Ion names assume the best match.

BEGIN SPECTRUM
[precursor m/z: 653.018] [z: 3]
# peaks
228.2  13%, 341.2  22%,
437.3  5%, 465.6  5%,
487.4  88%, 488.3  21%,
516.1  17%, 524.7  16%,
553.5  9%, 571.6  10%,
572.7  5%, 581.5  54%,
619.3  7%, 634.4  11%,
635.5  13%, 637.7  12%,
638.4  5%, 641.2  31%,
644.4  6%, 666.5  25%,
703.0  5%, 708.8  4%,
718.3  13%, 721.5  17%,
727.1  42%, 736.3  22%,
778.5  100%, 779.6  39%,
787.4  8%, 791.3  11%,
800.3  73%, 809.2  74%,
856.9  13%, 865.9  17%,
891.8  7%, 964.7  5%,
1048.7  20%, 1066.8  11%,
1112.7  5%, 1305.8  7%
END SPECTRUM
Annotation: 487.4 (y4), 634.4 (y5), 721.5 (y6), 778.5 (y7), 703.0 (y13++), 809.2 (y15++), 865.9 (y16++), 228.2 (b2), 341.2 (b3), 553.5 (b5), 666.5 (b6), 1066.8 (b10), 619.3 (b12++), 736.3 (b14++), 1048.7 (b10-H2O), 581.5 (b11-H2O++), 1305.8 (b13-H2O), 727.1 (b14-H2O++), 488.3 (y4 isotope), 779.6 (y7 isotope)
Putative IDs:
1. LNLPDLPTTTIGSFPQSR (99%)
Calculated mass: 1956.0316 Da; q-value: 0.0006

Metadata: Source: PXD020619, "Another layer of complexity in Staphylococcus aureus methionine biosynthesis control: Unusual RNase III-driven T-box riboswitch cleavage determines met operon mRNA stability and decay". Organism: Staphylococcus aureus subsp. aureus str. Newman. The digestion used trypsin. The fragment scans are low resolution (about ±0.5 m/z).